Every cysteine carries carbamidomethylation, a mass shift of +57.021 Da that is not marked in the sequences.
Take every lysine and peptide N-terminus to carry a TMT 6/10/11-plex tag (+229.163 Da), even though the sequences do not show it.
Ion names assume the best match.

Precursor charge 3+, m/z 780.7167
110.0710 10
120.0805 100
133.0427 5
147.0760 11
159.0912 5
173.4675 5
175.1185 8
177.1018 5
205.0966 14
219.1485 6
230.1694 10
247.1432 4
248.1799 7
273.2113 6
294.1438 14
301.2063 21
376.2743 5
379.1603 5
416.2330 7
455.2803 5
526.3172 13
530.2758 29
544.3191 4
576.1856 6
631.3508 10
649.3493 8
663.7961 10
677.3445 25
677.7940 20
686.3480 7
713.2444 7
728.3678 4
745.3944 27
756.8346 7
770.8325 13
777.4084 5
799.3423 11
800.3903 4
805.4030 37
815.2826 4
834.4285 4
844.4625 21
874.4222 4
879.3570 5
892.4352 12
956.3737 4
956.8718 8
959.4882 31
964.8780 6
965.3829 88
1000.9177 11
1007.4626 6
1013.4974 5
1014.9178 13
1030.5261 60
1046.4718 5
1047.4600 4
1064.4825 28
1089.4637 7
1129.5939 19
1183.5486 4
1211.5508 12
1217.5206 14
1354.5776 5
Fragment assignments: {"120.08": "Imm-F", "175.12": "y1", "177.10": "internal GF-CO", "205.10": "internal GF", "219.15": "internal FV-CO", "230.17": "cleaved tag", "247.14": "internal FV", "273.21": "a1", "301.21": "b1", "416.23": "b2", "530.28": "b3", "544.32": "y4", "631.35": "y5", "649.35": "a4", "677.34": "b4", "728.37": "y6-NH3", "745.39": "y6", "777.41": "a5", "805.40": "b5", "844.46": "y7", "874.42": "b6-H2O", "892.44": "b6", "959.49": "y8", "1007.46": "b7", "1013.50": "y9-NH3", "1030.53": "y9", "1046.47": "b8-H2O", "1047.46": "b8-NH3", "1064.48": "b8", "1129.59": "y10", "1183.55": "a9", "1211.55": "b9"}
Hits:
1) ADNFQSN[Deamidated]GFVADVNSQQIR: almost certain, 99%
Chemical formula: C97[13C]4H155N28[15N]O35
Mass error: -2.7 ppm
Intensity explained: 62%
Bonds covered: 16 of 18
Protein: lytic cellulose monooxygenase (C4-dehydrogenating) (CTHT_0007530, G0RYQ6)
Residues: 37-55
Organism: Chaetomium thermophilum
Order taken from the database: Q16-I18

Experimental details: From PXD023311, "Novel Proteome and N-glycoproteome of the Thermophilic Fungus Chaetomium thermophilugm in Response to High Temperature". The sample was taken from Thermochaetoides thermophila. Experimental condition: strain: CGMCC 3.17990; material: mycelium; medium: CCM medium; time: 3 days growth; temperature: 30, 50 and 55 °C mixed in one TMT set; fraction: 10. The protease here was trypsin. How were the spectra acquired? On Q Exactive Plus, using HCD.